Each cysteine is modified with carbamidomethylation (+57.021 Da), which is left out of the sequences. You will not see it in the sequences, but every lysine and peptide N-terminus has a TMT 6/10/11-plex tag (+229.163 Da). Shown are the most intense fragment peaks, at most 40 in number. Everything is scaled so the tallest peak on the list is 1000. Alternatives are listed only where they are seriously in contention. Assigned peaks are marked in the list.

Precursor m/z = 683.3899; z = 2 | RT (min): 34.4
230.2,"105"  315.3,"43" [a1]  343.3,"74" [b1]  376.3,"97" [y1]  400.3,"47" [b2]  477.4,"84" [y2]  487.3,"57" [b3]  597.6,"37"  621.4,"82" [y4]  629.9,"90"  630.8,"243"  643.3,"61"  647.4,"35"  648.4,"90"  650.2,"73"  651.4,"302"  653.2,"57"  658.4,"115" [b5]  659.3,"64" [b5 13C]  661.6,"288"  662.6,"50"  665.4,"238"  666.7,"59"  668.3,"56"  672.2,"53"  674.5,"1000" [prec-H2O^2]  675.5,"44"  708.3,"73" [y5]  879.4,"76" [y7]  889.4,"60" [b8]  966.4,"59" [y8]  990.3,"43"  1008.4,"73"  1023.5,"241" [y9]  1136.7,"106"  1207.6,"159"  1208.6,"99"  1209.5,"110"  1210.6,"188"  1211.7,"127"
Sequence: LGSGNSGSTK
Probability: 99%
Mods: only the fixed ones
Calculated mass: 1364.7665 Da
Precursor error: -0.9 ppm
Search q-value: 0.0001
Protein: Microtubule-associated tumor suppressor candidate 2 homolog (Mtus2, Q3UHD3)
Residues: 447-456
Protein's organism: Mus musculus
Neutral mass: 1364.765 Da
Order not shown by the fragments: G4-N5, G7-S8

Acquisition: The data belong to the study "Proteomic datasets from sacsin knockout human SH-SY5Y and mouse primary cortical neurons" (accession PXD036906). The analysed material came from Mus musculus. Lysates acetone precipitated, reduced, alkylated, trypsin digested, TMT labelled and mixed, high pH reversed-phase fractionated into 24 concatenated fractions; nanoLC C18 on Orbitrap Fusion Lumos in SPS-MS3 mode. Protease for the digest: trypsin. Fragmentation type: CID. The fragment scans are low resolution (about ±0.5 m/z).